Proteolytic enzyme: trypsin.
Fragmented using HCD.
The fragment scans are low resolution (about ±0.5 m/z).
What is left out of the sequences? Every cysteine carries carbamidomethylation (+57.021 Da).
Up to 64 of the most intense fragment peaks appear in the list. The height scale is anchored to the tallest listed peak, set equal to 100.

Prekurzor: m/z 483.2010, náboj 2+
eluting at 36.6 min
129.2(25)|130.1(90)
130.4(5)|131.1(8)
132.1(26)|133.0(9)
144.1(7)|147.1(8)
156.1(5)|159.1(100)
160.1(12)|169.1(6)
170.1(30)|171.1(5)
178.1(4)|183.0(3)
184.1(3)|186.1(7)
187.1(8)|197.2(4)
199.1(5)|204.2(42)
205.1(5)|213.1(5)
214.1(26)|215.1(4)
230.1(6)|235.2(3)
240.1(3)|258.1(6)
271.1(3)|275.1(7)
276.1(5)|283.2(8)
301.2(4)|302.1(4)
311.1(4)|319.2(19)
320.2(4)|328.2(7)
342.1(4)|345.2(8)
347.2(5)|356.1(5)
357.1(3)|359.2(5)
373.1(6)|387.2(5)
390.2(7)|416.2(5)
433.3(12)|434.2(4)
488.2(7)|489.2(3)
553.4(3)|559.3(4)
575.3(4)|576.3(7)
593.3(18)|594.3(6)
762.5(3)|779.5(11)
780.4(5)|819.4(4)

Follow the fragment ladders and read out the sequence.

The uncharged mass of the precursor at m/z 483.2010 (2+) is 964.387 Da.

y ions in order from the C-terminus, measured from water plus a proton (19.018):
y1 147.1: +128.1 = K/Q
y2 204.2: +57.1 = G
y3 319.2: +115.0 = D
y4 433.3: +114.1 = N
y5 593.3: +160.0 = C(+57.02)
y6 779.5: +186.2 = W
From: last y ion; to: whole peptide (MH+); difference: 185.9 = W

The match is WWCNDGK (calculated mass 964.386 Da). Note that the steps do not separate K from Q.

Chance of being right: 0.99
Peak identities:
129.2  y1-H2O
130.1  y1-NH3
147.1  y1
186.1  y2-H2O
187.1  y2-NH3
204.2  y2
319.2  y3
345.2  a2
433.3  y4
434.2  y4 isotope
575.3  y5-H2O
576.3  y5-NH3
593.3  y5
594.3  y5 isotope
779.5  y6
780.4  y6 isotope
819.4  b6